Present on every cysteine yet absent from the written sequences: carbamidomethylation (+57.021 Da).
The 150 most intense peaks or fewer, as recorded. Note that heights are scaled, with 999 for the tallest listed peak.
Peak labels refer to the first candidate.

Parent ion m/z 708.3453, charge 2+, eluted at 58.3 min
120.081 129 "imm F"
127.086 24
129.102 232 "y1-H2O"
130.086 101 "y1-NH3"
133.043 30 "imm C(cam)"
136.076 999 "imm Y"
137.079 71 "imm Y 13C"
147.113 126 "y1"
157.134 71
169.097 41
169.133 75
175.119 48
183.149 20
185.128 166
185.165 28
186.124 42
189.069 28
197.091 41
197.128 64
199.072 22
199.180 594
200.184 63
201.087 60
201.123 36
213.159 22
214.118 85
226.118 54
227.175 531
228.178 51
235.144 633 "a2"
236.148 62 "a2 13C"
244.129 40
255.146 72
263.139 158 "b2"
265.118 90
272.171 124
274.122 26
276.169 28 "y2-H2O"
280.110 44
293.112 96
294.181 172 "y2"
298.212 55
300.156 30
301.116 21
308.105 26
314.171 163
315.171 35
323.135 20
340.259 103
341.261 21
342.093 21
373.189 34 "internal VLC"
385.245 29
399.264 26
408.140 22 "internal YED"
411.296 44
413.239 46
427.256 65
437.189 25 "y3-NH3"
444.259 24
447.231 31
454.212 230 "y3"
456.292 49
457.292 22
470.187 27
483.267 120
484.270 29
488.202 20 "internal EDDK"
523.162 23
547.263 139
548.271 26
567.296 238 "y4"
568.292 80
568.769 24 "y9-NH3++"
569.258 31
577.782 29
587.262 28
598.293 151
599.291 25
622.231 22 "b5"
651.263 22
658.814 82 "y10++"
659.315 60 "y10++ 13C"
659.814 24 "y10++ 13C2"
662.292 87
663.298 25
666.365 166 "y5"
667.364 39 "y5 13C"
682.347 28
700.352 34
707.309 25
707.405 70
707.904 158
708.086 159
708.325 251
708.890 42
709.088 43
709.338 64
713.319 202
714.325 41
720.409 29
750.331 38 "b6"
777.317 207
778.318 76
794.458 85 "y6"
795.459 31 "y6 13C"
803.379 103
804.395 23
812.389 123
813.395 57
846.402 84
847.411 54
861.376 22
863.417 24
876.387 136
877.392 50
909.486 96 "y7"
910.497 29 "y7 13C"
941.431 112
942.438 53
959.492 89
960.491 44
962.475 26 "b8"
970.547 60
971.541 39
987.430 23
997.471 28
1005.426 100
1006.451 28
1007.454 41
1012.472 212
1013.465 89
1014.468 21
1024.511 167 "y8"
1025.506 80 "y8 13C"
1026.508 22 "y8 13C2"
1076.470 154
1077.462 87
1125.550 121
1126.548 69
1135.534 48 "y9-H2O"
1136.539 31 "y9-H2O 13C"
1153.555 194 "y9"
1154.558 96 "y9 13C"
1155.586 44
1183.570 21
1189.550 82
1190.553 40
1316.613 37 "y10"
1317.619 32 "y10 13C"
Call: VYEDDKVLCFK, almost certain
Modifications: only the fixed ones; Elemental formula: C64H98N14O20S; Theoretical neutral mass: 1414.6803 Da; Matched intensity: 37%; Bond coverage: 10 of 10; Observed mass: 1414.676 Da

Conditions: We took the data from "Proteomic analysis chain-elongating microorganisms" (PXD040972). Conditions of this sample: organism: Clostridium kluyveri-dominated enrichment culture; material: cell pellet; medium: mineral medium. Enzyme: trypsin. Spectra were acquired by HCD fragmentation; the instrument was Q Exactive.